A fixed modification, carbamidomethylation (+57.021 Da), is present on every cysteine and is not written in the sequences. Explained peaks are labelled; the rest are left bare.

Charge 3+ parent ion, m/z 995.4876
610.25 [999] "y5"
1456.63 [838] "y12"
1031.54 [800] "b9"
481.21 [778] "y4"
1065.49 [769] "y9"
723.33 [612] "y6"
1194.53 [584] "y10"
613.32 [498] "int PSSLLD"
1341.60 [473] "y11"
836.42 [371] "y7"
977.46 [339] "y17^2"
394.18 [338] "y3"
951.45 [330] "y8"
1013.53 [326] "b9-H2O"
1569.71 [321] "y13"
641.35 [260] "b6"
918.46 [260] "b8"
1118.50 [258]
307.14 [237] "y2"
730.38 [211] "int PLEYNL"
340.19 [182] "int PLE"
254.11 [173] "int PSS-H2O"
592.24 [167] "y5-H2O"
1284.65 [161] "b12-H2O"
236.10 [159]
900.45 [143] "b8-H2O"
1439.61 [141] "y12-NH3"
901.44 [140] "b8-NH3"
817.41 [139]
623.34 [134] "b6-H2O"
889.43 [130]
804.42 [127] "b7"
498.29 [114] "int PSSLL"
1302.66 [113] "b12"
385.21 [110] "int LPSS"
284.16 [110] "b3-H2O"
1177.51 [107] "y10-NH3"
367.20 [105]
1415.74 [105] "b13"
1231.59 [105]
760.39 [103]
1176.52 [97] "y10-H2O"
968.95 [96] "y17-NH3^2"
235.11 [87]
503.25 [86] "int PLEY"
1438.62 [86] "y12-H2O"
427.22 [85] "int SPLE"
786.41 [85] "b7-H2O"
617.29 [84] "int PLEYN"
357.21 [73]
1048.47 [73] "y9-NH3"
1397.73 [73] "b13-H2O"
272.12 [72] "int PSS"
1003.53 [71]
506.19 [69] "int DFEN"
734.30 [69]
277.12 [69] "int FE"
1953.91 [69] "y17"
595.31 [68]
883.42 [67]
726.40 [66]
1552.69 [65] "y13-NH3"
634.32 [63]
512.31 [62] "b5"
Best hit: LTSPLEYNLPSSLLDFENDLIESSCK (99%)
Calculated monoisotopic mass: 2983.4372 Da; Mass error: +1.3 ppm; Share of listed intensity explained: 89%; Bonds covered: 18 of 25; Source protein: Cytosolic carboxypeptidase 1 (AGTPBP1, Q9UPW5); Species: Homo sapiens

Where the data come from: Taxonomy: Homo sapiens. Sample details: strain: HEK293T; material: cells; treatment: MAGED2 wild type bait; genotype: MAGED2 wild type. Protease for the digest: trypsin. How were the ions fragmented? By HCD.